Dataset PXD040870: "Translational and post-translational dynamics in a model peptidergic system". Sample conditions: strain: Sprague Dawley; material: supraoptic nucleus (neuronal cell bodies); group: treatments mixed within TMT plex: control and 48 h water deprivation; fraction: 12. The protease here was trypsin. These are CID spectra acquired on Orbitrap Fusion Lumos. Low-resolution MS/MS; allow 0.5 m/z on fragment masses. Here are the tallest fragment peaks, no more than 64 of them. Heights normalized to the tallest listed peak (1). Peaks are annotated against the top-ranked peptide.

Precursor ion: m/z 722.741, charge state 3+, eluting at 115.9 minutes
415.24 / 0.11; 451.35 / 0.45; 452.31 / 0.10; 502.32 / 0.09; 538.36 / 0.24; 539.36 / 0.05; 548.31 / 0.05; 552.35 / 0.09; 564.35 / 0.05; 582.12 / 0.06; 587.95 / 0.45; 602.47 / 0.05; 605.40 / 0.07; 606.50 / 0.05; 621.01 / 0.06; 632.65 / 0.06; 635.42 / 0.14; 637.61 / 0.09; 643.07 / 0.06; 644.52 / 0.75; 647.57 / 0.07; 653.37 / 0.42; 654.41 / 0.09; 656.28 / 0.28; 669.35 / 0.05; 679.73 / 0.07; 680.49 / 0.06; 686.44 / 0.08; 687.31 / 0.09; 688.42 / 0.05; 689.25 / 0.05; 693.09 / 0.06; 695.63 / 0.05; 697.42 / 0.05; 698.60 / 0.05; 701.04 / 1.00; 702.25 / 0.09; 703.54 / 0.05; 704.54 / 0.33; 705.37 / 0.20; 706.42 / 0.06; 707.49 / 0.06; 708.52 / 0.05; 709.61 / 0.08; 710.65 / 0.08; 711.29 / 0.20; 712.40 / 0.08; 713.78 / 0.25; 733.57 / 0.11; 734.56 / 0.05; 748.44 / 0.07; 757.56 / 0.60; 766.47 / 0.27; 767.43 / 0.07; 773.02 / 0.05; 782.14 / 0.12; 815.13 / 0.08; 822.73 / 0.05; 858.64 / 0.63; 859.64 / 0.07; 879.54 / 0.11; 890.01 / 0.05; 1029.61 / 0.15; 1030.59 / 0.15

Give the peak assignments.
451.35 is y1 | 538.36 is y2 | 653.37 is y3 | 766.47 is y4 | 879.54 is y5 | 605.40 is b3 | 552.35 is b7^2+ | 587.95 is b8^2+ | 644.52 is b9^2+ | 701.04 is b10^2+ | 757.56 is b11^2+ | 858.64 is b13^2+ | 635.42 is y3-H2O or b9-H2O^2+ | 452.31 is y1 M+1 | 539.36 is y2 M+1 | 654.41 is y3 M+1 | 767.43 is y4 M+1

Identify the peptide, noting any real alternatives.
1) [+304.2071]-QGDSPWQAILLDSK[+304.2071] (high)

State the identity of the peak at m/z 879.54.
At m/z 879.54: y5, corresponding to the last 5 residues (LLDSK), charge 1+.